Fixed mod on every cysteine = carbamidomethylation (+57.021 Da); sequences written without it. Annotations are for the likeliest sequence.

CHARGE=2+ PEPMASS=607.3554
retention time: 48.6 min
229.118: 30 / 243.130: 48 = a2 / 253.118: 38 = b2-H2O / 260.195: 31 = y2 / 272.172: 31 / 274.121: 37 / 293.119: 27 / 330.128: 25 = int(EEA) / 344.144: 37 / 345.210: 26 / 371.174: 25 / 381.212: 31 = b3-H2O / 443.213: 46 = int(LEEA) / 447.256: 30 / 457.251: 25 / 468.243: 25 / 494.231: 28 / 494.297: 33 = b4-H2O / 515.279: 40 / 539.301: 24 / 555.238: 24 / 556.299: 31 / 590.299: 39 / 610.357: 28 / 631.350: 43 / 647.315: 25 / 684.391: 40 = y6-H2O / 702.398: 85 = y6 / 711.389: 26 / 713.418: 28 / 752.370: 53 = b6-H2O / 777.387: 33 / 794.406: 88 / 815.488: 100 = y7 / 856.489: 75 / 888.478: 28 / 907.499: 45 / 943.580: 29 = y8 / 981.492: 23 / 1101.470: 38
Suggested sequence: (ac)-LDKLEEAIIK
Certainty: doubtful
Neutral mass: 1212.696 Da

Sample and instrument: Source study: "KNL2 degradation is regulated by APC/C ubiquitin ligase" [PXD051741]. The specimen is from Arabidopsis thaliana. Protease for the digest: trypsin. The instrument was maXis.